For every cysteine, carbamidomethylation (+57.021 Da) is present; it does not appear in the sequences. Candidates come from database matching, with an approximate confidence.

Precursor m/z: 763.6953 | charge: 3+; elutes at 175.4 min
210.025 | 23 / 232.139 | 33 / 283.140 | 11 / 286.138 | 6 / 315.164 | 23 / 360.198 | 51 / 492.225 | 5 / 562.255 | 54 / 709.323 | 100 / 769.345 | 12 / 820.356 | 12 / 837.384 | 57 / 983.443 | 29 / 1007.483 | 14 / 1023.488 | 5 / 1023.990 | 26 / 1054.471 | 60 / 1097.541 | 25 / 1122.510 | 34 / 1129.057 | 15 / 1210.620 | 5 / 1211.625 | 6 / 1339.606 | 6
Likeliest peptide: VIHACGMVDAIDGLQFSDGAGR - secure
Modified residues: only the fixed ones
Mass error: -1.6 ppm
Backbone bonds with an ion: 11 of 21
Precursor neutral mass: 2288.064 Da
Order not shown by the fragments: V1-M7, V8-D9, S17-D18, G19-A20, G21-R22
Ions assigned:
- y2, 232.139
- y4, 360.198
- y6, 562.255
- y7, 709.323
- y8, 837.384
- y10, 1007.483
- y11, 1122.510
- b7, 769.345
- b9, 983.443
- b9²⁺, 492.225
- b10, 1054.471
- b13, 1339.606
- y8-NH3, 820.356
- internal VDA, 286.138

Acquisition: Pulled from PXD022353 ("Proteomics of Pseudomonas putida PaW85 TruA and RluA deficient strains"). In terms of species, the sample is from Pseudomonas putida KT2440. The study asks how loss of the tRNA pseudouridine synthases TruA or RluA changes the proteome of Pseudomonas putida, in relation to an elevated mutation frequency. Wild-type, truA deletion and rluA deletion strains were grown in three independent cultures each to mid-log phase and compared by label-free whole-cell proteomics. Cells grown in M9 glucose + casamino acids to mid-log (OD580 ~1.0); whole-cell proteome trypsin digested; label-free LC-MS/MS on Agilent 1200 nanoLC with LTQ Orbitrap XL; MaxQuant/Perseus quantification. Sample details: strain: PaW85 (KT2440 isogenic); material: whole cells; genotype: truA deletion; medium: M9 glucose + casamino acids; time: mid-log phase. Peptides were produced with trypsin as the protease. Spectra from LTQ Orbitrap XL.